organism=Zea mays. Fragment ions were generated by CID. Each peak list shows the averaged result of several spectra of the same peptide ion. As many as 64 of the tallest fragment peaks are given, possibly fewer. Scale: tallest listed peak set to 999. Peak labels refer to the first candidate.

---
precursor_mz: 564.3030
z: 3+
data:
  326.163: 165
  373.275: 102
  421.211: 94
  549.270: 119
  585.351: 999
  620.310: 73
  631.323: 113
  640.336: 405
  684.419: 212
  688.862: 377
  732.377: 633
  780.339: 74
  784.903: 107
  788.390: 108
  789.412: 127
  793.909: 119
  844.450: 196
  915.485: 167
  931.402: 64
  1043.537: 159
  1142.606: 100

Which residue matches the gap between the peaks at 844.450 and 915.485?
Delta = 71.035; match: alanine (A) (residue mass 71.037).

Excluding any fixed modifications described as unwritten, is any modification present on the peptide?
Yes. Modification entry: carbamidomethylation on C9.

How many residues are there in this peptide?
Its length is 15 residues.

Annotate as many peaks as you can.
373.275 y3, 585.351 y5, 684.419 y6, 844.450 y7, 915.485 y8, 1043.537 y9, 1142.606 y10, 640.336 y11 2+, 688.862 y12 2+, 732.377 y13 2+, 549.270 b5, 326.163 int. PDL, 421.211 int. SPHV

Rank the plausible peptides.
1) NLSPHVQAC[Carbamidomethyl]VPDLLK, probability 99%

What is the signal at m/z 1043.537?
The signal at m/z 1043.537 corresponds to y9, namely the last 9 residues (QACVPDLLK), charge 1+.